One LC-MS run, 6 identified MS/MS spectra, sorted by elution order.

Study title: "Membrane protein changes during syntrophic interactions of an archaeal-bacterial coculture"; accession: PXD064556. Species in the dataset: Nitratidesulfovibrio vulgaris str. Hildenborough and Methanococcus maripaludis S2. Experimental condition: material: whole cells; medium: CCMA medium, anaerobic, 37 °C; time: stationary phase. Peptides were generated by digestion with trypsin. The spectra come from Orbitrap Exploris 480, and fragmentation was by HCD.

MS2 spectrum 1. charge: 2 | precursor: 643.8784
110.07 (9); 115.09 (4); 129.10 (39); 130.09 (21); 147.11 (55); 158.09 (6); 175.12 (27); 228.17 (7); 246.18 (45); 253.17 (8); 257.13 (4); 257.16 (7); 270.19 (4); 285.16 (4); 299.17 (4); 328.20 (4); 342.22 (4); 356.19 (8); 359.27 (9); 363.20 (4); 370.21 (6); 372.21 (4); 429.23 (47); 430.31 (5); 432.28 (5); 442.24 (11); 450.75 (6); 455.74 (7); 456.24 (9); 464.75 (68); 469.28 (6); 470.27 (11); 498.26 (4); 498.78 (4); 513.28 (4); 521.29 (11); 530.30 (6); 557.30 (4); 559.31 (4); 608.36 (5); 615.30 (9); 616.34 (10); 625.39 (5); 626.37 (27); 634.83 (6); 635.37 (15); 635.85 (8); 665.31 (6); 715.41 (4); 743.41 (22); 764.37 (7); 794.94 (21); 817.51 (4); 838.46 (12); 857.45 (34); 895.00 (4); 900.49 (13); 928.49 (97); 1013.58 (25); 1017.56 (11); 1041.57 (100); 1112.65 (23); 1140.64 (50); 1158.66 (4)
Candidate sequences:
#1 IRAESSVNALVK (0.99)
Modifications: none
Formula: C55H99N17O18
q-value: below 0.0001
Protein's organism: Nitratidesulfovibrio vulgaris
Peak identities: 147.11 = y1 | 246.18 = y2 | 430.31 = y4 | 1017.56 = y10 | 270.19 = b2 | 470.27 = b4 | 557.30 = b5 | 743.41 = b7 | 372.21 = b7^2+ | 857.45 = b8 | 429.23 = b8^2+ | 928.49 = b9 | 464.75 = b9^2+ | 1041.57 = b10 | 521.29 = b10^2+ | 1140.64 = b11 | 129.10 = y1-18 | 130.09 = y1-17 | 228.17 = y2-18 | 253.17 = b2-17 | 363.20 = b7-18^2+ | 455.74 = b9-18^2+ | 456.24 = b9-17^2+ | 715.41 = a7 | 900.49 = a9 | 1013.58 = a10 | 1112.65 = a11 | 635.37 = precursor-17^2+ | 299.17 = int(NAL)

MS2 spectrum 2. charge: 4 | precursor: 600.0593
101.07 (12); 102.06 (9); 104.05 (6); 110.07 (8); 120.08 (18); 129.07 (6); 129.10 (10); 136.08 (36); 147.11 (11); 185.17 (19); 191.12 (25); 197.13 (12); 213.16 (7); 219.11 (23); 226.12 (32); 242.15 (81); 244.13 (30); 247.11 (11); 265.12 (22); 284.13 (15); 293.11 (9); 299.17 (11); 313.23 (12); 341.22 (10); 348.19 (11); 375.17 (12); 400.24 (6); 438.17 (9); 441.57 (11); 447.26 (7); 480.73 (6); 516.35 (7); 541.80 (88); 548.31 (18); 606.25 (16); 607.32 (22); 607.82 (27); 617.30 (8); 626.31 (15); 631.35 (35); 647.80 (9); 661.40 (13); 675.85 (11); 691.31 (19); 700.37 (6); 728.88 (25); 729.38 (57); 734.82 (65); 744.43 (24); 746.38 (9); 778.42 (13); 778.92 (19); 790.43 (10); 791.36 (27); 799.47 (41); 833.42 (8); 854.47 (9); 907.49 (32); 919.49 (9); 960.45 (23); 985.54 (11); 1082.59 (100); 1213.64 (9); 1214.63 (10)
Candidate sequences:
#1 HTLGDHYKADLVQEELTVNSK (0.90)
Modifications: none
Formula: C104H165N29O36
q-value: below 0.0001
Protein's organism: Methanococcus maripaludis
Peak identities: 147.11 = y1 | 348.19 = y3 | 447.26 = y4 | 548.31 = y5 | 661.40 = y6 | 790.43 = y7 | 919.49 = y8 | 626.31 = b11^2+ | 675.85 = b12^2+ | 617.30 = b16^3+ | 129.10 = y1-18 | 778.42 = y14-18^2+ | 778.92 = y14-17^2+ | 101.07 = immonium Q | 102.06 = immonium E | 110.07 = immonium H | 136.08 = immonium Y

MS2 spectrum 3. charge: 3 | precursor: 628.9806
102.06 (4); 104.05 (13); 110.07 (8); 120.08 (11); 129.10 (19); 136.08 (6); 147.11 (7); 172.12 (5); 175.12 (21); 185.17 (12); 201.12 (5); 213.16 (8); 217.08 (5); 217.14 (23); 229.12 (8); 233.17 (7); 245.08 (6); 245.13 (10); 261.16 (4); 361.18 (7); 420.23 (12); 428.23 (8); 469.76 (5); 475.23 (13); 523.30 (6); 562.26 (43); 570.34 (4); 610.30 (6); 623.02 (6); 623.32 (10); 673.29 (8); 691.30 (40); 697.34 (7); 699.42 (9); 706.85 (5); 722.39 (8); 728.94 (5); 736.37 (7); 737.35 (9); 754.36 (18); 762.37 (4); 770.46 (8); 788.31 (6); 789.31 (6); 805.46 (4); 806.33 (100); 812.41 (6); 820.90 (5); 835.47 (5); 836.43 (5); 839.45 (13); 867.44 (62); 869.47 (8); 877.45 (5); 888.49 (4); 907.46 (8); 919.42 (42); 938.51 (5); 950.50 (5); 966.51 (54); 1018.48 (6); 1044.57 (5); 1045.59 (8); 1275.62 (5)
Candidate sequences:
#1 MLVEHSGLVIDESNADR (0.99)
Modifications: none
Formula: C78H129N23O29S
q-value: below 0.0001
Protein's organism: Nitratidesulfovibrio vulgaris
Peak identities: 175.12 = y1 | 361.18 = y3 | 475.23 = y4 | 562.26 = y5 | 691.30 = y6 | 806.33 = y7 | 919.42 = y8 | 1018.48 = y9 | 1275.62 = y12 | 706.85 = y13^2+ | 820.90 = y15^2+ | 877.45 = y16^2+ | 245.13 = b2 | 610.30 = b5 | 697.34 = b6 | 754.36 = b7 | 867.44 = b8 | 966.51 = b9 | 673.29 = y6-18 | 788.31 = y7-18 | 789.31 = y7-17 | 217.14 = a2 | 839.45 = a8 | 938.51 = a9 | 185.17 = int(LV-28) | 201.12 = int(VE-28) | 213.16 = int(LV) | 217.08 = int(ES) | 229.12 = int(VE) | 245.08 = int(DE) | 102.06 = immonium E | 104.05 = immonium M | 110.07 = immonium H

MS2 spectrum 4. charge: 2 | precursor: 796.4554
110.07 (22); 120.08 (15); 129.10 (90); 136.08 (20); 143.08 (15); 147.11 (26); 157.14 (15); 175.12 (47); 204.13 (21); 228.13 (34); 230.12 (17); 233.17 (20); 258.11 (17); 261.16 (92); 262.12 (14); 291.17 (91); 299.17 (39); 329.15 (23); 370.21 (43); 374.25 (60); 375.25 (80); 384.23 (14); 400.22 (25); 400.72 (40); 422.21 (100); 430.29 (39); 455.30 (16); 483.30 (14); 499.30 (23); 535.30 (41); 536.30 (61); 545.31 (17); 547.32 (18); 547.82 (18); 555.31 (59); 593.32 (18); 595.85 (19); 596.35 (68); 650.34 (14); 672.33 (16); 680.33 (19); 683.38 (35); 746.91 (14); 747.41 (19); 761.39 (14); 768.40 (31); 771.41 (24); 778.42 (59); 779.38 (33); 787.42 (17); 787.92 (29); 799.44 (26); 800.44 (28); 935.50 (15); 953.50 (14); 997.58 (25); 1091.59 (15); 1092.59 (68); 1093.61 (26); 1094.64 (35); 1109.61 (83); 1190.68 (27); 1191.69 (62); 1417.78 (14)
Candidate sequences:
#1 VQAALPQLPEDVRR (0.99)
Modifications: none
Formula: C69H118N22O21
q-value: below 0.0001
Protein's organism: Nitratidesulfovibrio vulgaris
Peak identities: 175.12 = y1 | 430.29 = y3 | 545.31 = y4 | 771.41 = y6 | 1109.61 = y9 | 555.31 = y9^2+ | 746.91 = y13^2+ | 228.13 = b2 | 299.17 = b3 | 370.21 = b4 | 483.30 = b5 | 1417.78 = b13 | 1091.59 = y9-18 | 1092.59 = y9-17 | 455.30 = a5 | 787.92 = precursor-17^2+ | 384.23 = int(QAAL) | 680.33 = int(PQLPED) | 747.41 = y13^2+ isotope

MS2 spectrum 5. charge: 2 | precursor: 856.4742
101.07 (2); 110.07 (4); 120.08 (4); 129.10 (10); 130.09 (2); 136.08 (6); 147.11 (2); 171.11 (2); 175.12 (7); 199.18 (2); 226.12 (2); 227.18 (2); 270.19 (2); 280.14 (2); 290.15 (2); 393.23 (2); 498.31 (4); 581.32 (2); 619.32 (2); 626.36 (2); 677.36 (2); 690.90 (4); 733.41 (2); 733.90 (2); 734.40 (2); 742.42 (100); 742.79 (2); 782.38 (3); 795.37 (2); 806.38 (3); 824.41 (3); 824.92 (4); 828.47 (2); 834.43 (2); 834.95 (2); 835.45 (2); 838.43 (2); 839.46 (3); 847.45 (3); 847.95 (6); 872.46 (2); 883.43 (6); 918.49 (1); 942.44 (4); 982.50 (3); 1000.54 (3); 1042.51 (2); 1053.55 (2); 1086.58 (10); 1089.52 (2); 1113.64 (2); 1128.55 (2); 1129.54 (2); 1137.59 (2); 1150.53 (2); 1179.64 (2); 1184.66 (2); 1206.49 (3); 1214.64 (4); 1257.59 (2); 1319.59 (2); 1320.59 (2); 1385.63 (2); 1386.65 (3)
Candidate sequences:
#1 LDLRQPANATVMNLR (0.99)
Modifications: none
Formula: C72H126N24O22S
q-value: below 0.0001
Protein's organism: Nitratidesulfovibrio vulgaris
Peak identities: 175.12 = y1 | 733.41 = y6 | 918.49 = y8 | 1086.58 = y10 | 1214.64 = y11 | 742.42 = y13^2+ | 498.31 = b4 | 626.36 = b5 | 1179.64 = b11 | 270.19 = y2-18 | 677.36 = y12-17^2+ | 733.90 = y13-17^2+ | 581.32 = b11-18^2+ | 847.95 = precursor-17^2+ | 226.12 = int(QP) | 101.07 = immonium Q | 734.40 = y13-17^2+ isotope

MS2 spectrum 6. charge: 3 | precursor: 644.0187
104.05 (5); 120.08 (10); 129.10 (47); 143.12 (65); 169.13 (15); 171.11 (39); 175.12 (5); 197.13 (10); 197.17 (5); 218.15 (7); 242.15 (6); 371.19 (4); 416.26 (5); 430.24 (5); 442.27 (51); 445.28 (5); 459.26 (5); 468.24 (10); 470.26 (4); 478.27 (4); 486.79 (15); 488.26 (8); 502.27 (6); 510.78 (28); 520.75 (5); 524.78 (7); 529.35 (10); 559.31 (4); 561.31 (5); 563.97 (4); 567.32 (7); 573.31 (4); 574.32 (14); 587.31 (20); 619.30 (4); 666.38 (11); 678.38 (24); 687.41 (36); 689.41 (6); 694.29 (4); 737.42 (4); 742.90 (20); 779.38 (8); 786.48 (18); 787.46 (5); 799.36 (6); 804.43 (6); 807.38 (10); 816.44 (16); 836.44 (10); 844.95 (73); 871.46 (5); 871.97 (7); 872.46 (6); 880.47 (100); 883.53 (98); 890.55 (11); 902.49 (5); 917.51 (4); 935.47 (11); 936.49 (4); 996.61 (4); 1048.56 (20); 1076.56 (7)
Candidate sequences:
#1 GLAGFEGRHDFTLLQLR (0.99)
Modifications: none
Formula: C87H136N26O24
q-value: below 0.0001
Protein's organism: Nitratidesulfovibrio vulgaris
Peak identities: 175.12 = y1 | 416.26 = y3 | 529.35 = y4 | 890.55 = y7 | 678.38 = y11^2+ | 742.90 = y12^2+ | 816.44 = y13^2+ | 844.95 = y14^2+ | 880.47 = y15^2+ | 587.31 = y15^3+ | 171.11 = b2 | 242.15 = b3 | 520.75 = b10^2+ | 836.44 = y14-17^2+ | 143.12 = a2 | 120.08 = immonium F
Probable second peptide in the scan: KISTMKDMLPVLEQVAK, 3+, precursor 644.37. Ions: 218.15 = y2 | 445.28 = y4 | 561.31 = b5 | 574.32 = y5 | 687.41 = y6 | 689.41 = b6 | 786.48 = y7 | 804.43 = b7 | 883.53 = y8 | 996.61 = y9 | 1048.56 = b9